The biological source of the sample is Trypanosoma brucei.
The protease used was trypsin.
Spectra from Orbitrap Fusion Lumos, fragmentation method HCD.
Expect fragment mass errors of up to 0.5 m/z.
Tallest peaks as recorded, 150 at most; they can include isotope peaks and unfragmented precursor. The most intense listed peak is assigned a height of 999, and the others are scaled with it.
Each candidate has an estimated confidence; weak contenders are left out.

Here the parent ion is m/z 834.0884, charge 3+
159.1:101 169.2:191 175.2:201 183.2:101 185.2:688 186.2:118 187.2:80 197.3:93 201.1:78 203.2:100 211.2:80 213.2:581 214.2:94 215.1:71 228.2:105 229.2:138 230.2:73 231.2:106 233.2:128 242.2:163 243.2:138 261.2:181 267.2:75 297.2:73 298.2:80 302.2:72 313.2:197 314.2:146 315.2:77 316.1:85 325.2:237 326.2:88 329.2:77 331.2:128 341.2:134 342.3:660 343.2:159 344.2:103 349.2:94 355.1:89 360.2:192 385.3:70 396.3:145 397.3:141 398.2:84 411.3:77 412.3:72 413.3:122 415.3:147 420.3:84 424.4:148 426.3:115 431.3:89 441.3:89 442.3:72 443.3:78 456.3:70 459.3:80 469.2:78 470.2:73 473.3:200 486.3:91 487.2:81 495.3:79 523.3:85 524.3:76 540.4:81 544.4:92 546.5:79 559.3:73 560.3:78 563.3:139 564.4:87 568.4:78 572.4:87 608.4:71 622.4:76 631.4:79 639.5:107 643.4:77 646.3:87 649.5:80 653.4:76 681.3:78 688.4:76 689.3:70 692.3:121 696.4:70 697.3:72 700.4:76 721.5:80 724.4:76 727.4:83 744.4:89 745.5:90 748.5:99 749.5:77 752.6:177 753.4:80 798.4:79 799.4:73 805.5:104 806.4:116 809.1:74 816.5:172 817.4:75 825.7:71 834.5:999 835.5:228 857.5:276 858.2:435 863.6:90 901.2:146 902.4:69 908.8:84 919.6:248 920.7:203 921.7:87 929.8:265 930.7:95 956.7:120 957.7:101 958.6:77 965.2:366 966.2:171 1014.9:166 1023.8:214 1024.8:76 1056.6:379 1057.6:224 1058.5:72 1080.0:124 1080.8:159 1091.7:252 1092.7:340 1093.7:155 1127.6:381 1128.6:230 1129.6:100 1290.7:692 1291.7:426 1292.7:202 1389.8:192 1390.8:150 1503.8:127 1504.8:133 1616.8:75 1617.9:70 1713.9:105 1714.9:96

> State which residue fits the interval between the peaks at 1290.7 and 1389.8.
The match is valine (V): gap 99.1, residue mass 99.1.

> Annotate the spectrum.
175.2 is y1 +R, 563.3 is y4 +C(+57.02)VE, 692.3 is y5 +E, 805.5 is y6 +I, 919.6 is y7 +N, 1056.6 is y8 +H, 1127.6 is y9 +A, 1290.7 is y10 +Y, 1389.8 is y11 +V, 1503.8 is y12 +N, 752.6 is y12(2+), 1616.8 is y13 +L, 809.1 is y13(2+), 1713.9 is y14 +P, 857.5 is y14(2+), 901.2 is y15(2+) +S, 929.8 is y16(2+) +G, 965.2 is y17(2+) +A, 1014.9 is y18(2+) +V, 1080.0 is y19(2+) +M, 213.2 is b2 +LV, 342.3 is b3 +E, 473.3 is b4 +M, 572.4 is b5 +V, 643.4 is b6 +A, 700.4 is b7 +G, 385.3 is y3-18, 185.2 is a2, 544.4 is a5, 1057.6 is y8 isotope, 1128.6 is y9 isotope, 1291.7 is y10 isotope, 1390.8 is y11 isotope, 1504.8 is y12 isotope, 1617.9 is y13 isotope, 1714.9 is y14 isotope

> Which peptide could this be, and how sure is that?
LVEMVAGSPLNVYAHNIEC(+57.02)VER [secure]

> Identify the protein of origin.
Lipoyl synthase, mitochondrial (Tb10.61.1530, Q388A7), residues 244 to 265.

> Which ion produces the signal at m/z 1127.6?
The m/z 1127.6 peak is y9, meaning the last 9 residues (AHNIECVER), charge 1+.